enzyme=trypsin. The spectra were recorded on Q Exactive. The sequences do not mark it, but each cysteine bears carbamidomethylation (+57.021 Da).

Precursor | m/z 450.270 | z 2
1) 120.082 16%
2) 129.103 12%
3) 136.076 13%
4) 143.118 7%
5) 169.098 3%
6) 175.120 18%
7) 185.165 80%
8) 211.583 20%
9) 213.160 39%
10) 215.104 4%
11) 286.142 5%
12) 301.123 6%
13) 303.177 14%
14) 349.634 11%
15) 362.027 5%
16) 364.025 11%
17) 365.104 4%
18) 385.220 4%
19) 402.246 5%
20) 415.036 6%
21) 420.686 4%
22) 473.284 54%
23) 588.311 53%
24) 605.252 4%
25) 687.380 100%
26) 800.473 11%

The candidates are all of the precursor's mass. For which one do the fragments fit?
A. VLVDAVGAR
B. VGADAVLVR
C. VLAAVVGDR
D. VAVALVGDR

Candidate A: VLVDAVGAR. Count the b and y ions that match: 7 for A, 2 for B, 4 for C and 2 for D.

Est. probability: 99%
Peak annotations: 175.120 (y1); 185.165 (a2); 213.160 (b2); 215.104 (int(VD)); 286.142 (int(VDA)); 303.177 (y3); 385.220 (y4-NH3); 402.246 (y4); 473.284 (y5); 588.311 (y6); 687.380 (y7)